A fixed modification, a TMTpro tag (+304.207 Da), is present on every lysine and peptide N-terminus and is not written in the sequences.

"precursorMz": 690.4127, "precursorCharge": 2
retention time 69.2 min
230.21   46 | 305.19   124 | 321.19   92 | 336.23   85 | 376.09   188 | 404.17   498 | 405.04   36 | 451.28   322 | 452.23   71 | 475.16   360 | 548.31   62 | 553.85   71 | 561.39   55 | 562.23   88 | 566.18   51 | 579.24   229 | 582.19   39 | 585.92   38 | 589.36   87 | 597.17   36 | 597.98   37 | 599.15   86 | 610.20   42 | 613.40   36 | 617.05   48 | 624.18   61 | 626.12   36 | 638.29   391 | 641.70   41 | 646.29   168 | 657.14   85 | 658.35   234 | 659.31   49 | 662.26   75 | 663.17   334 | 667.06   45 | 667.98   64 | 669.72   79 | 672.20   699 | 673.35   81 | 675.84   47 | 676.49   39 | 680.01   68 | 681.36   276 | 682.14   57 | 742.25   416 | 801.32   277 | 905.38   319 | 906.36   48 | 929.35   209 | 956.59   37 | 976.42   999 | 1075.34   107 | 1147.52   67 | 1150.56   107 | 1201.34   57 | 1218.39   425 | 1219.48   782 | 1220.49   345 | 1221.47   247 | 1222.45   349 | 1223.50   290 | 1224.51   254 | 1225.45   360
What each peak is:
451.28 y1
579.24 y3
742.25 y4
905.38 y5
976.42 y6
404.17 b1
475.16 b2
638.29 b3
801.32 b4
929.35 b6
562.23 y3-NH3
376.09 a1
610.20 a3
681.36 precursor-H2O^2+
405.04 b1 13C
452.23 y1 13C
906.36 y5 13C
Leading candidate: VAYYAGK
How sure: 50%
Alternatives: VAYAYGK (20%)
Measured neutral mass: 1378.811 Da

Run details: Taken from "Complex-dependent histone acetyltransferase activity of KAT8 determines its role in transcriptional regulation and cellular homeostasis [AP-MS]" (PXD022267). Sample organism: Homo sapiens. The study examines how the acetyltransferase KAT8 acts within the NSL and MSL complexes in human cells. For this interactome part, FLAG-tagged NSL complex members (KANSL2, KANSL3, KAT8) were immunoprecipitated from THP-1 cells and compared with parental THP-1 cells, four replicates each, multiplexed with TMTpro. Sample details: strain: THP-1; material: cells, anti-FLAG immunoprecipitate; treatment: anti-FLAG pull-down; mixed bait: parental, FLAG-KANSL2, FLAG-KANSL3, FLAG-KAT8. Proteins were cut into peptides with trypsin. Tandem mass spectra were obtained on Orbitrap Fusion Lumos by means of CID fragmentation. Fragment masses are of low resolution, good to about 0.5 m/z.